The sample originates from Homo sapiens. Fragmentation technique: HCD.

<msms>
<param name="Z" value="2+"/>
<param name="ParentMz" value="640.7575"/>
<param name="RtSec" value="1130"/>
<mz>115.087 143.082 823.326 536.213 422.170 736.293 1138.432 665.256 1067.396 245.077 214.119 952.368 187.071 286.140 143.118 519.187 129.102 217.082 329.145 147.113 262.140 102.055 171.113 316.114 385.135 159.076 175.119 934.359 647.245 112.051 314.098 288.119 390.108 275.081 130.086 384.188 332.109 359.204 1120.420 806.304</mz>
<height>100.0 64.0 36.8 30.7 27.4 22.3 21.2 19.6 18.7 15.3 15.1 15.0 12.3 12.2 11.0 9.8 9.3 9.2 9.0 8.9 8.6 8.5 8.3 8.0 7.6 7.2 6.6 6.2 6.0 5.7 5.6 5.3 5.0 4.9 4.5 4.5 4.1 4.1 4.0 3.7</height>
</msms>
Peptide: [Carbamyl]-VADESAENC[Carbamidomethyl]DK (confident, 99%)
Bond coverage: 10 of 10 | From protein: Albumin (ALB, P02768) | Position in protein: 78-88 | Neutral mass: 1279.500 Da
Interpreted peaks:
m/z 102.055: Imm-E
m/z 115.087: a1+
m/z 129.102: y1-H2O+
m/z 130.086: y1-NH3+
m/z 143.082: b1+
m/z 147.113: y1+
m/z 159.076: int(SA)
m/z 187.071: int(AD)
m/z 214.119: b2+
m/z 217.082: int(ES)
m/z 245.077: int(DE)
m/z 262.140: y2+
m/z 275.081: int(NC[Carbamidomethyl])
m/z 288.119: int(ESA)
m/z 314.098: int(DES-H2O)
m/z 316.114: int(ADE)
m/z 329.145: b3+
m/z 332.109: int(DES)
m/z 390.108: int(NC[Carbamidomethyl]D)
m/z 422.170: y3+
m/z 519.187: y4-NH3+
m/z 536.213: y4+
m/z 647.245: y5-H2O+
m/z 665.256: y5+
m/z 736.293: y6+
m/z 806.304: y7-NH3+
m/z 823.326: y7+
m/z 934.359: y8-H2O+
m/z 952.368: y8+
m/z 1067.396: y9+
m/z 1120.420: y10-H2O+
m/z 1138.432: y10+